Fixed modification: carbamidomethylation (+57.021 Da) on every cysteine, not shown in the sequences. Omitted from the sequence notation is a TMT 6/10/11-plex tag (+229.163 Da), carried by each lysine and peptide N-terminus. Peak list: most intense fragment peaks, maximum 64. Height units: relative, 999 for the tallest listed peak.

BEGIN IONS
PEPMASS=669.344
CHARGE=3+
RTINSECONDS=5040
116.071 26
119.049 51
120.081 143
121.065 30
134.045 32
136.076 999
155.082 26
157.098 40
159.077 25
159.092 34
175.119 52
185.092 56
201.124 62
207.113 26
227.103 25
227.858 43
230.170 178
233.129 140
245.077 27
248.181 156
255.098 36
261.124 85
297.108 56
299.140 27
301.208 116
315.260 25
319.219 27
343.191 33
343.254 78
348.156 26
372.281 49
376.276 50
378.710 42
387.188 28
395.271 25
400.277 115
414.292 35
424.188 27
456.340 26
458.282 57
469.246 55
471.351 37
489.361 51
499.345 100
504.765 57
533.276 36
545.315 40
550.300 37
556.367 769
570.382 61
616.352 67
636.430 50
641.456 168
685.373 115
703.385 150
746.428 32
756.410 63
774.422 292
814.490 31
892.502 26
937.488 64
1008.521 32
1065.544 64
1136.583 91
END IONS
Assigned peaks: 134.045 is y1; 297.108 is y2; 343.254 is b1; 458.282 is b2; 545.315 is b3; 616.352 is b4; 703.385 is b5; 774.422 is b6; 937.488 is b7; 1008.521 is b8; 1065.544 is b9; 1136.583 is b10; 685.373 is b5-H2O; 756.410 is b6-H2O; 315.260 is a1; 746.428 is a6; 348.156 is internal-SPY; 424.188 is internal-PYY; 136.076 is Y immonium; 230.170 is intact tag
Suggested sequence: LDSASAYAGAIISPYYD
Conf.: 0.90
Mods: only the fixed ones
Elemental formula: C89[13C]4H137N18[15N]O30
Share of listed intensity explained: 44%
Bond coverage: 12 of 16
Taxon: Drosophila melanogaster
Precursor neutral mass: 2005.010 Da
Specificity: one end was not made by the enzyme
Residues whose order the peaks leave open: I11-Y15

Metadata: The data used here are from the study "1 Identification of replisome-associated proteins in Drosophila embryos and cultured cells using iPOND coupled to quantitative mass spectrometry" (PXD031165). Species: Drosophila melanogaster. The proteins underwent trypsin digestion. Acquired with HCD fragmentation.